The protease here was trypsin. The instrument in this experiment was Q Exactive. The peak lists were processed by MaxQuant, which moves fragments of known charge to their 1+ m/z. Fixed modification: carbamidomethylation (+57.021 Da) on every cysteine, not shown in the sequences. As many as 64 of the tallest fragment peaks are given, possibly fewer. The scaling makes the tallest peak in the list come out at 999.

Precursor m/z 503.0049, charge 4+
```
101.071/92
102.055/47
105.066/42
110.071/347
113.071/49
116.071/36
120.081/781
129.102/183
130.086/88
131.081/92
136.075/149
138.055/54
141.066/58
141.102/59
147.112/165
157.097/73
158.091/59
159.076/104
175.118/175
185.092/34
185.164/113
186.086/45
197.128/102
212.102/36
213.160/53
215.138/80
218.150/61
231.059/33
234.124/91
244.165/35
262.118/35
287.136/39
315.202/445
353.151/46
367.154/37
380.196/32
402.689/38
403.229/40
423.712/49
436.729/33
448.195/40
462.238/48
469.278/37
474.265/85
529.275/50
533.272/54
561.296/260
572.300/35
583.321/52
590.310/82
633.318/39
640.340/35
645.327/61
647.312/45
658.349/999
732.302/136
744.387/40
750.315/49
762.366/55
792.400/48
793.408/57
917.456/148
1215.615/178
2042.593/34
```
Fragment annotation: 147.112 (y1 +K); 218.150 (y2 +A); 315.202 (y3 +P); 462.238 (y4 +M(+15.99)); 533.272 (y5 +A); 647.312 (y6 +N); 159.076 (b2 +GT); 423.712 (b8²⁺); 917.456 (b9 +A); 1215.615 (b12 +LQG); 129.102 (y1-H2O); 130.086 (y1-NH3); 469.278 (y5-CH4SO); 583.321 (y6-CH4SO); 141.066 (b2-H2O); 212.102 (b3-H2O); 131.081 (a2); 101.071 (Imm-Q); 110.071 (Imm-H); 120.081 (Imm-F)
Candidate peptides: {"GTATLHQHALQGFNAM(+15.99)PAK": 0.50, "GTATLHQHAIQGFNAM(+15.99)PAK": 0.50}
The I/L forms fit the peaks equally well.
Measured neutral mass: 2007.990 Da